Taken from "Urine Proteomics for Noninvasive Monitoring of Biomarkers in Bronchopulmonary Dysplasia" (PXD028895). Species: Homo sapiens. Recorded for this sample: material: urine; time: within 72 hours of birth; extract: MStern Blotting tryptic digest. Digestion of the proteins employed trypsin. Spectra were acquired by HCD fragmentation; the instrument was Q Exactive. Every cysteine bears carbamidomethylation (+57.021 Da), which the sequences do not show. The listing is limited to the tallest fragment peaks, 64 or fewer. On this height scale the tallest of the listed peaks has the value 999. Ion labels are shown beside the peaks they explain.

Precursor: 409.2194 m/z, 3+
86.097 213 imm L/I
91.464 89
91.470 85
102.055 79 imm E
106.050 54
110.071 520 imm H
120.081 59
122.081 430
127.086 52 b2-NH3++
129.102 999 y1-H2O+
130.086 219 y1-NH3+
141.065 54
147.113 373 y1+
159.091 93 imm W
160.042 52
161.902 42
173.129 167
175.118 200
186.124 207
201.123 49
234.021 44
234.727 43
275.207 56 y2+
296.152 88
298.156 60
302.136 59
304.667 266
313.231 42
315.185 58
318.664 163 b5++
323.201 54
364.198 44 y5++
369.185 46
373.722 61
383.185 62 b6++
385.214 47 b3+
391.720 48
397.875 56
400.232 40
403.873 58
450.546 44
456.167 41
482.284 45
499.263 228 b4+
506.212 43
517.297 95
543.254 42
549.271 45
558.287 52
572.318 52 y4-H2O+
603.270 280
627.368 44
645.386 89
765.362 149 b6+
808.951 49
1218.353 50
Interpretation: LRDNHEWKK (99%)
Molecular formula: C54H84N18O15
Calculated mass: 1224.6364 Da
Explained intensity: 49%
Protein: Ribonuclease T2 (RNASET2, O00584)
Position in protein: 28-36